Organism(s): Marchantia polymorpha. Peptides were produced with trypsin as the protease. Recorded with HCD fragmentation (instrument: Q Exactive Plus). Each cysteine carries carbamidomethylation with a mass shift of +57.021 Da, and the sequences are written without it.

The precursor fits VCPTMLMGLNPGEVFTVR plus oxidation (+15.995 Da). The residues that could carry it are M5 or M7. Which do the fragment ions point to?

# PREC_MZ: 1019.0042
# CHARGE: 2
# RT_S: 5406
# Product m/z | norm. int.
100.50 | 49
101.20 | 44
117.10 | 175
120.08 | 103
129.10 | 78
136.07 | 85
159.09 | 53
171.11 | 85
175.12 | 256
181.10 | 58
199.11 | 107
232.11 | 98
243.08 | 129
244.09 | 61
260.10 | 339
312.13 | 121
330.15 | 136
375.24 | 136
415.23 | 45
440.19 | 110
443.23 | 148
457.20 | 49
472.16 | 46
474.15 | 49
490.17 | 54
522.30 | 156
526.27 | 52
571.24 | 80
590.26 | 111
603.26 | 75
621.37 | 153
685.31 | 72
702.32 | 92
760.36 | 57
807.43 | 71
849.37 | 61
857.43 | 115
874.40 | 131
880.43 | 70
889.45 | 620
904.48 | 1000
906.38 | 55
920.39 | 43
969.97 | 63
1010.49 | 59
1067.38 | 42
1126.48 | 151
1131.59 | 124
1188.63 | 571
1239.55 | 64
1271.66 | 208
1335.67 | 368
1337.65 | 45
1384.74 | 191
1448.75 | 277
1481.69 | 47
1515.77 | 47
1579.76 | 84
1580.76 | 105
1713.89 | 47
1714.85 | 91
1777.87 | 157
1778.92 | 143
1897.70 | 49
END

Modification site M7, peptide VCPTMLM[+15.9949]GLNPGEVFTVR. Agreement with b6 at 702.32, y12 at 1335.67 and y13 at 1448.75 is found for M7 but not for M5.

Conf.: near certain, 99%
Marked peaks:
120.08	imm. F
171.11	internal GL
175.12	y1
181.10	internal PT-H2O
199.11	internal PT
232.11	a2
260.10	b2
312.13	internal PTM-H2O
330.15	internal PTM
375.24	y3
440.19	b4-H2O
443.23	internal PTML
490.17	internal CPTM
522.30	y4
571.24	b5-H2O
621.37	y5
702.32	b6
807.43	y7
849.37	b7
880.43	y16-H2O 2+
889.45	y16 2+
904.48	y8
906.38	b8
1188.63	y11
1271.66	y12-CH4SO
1335.67	y12
1384.74	y13-CH4SO
1448.75	y13
1713.89	y16-CH4SO
1777.87	y16